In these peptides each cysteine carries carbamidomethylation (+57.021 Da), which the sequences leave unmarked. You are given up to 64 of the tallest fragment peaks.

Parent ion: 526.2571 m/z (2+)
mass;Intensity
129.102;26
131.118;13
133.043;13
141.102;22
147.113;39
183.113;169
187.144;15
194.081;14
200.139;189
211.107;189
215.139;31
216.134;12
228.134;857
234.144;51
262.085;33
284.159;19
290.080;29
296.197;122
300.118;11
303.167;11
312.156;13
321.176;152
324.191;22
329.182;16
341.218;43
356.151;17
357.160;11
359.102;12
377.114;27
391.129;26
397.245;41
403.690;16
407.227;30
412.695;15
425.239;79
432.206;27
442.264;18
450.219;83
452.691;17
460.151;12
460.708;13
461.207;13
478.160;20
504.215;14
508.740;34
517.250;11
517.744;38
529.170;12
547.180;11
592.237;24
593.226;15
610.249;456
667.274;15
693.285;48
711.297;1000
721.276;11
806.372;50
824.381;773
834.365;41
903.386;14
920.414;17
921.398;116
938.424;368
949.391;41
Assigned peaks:
129.10	y1-H2O
133.04	imm(C(cam))
147.11	y1
187.14	IT-CO internal
200.14	a2
211.11	b2-NH3
215.14	IT internal
216.13	y2-H2O
228.13	b2
234.14	y2
262.09	TC internal
290.08	CE internal
303.17	y3-H2O
321.18	y3
324.19	b3-NH3
329.18	NIT internal
341.22	b3
356.15	y6++
359.10	CES-H2O internal
377.11	CES internal
391.13	TCE internal
403.69	y7-H2O++
412.70	y7++
425.24	b4-NH3
432.21	y4-H2O
442.26	b4
450.22	y4
460.71	y8-H2O++
461.21	y8-H2O++ 13C
478.16	TCES internal
504.22	ITCE internal
517.25	parent-H2O++
517.74	parent-NH3++
592.24	y5-H2O
593.23	y5-NH3
610.25	y5
693.29	y6-H2O
711.30	y6
806.37	y7-H2O
824.38	y7
920.41	y8-H2O
921.40	y8-NH3
938.42	y8
Possible identities:
1. LNITCESSK	99%
Mods: only the fixed ones
Elemental formula: C42H74N12O17S
Error: -1.8 ppm
Bond coverage: 8 of 8
Precursor neutral mass: 1050.500 Da
Order not shown by the fragments: none

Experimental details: Sample details: run type: standard. Acquired with HCD fragmentation. The peptides are synthetic standards.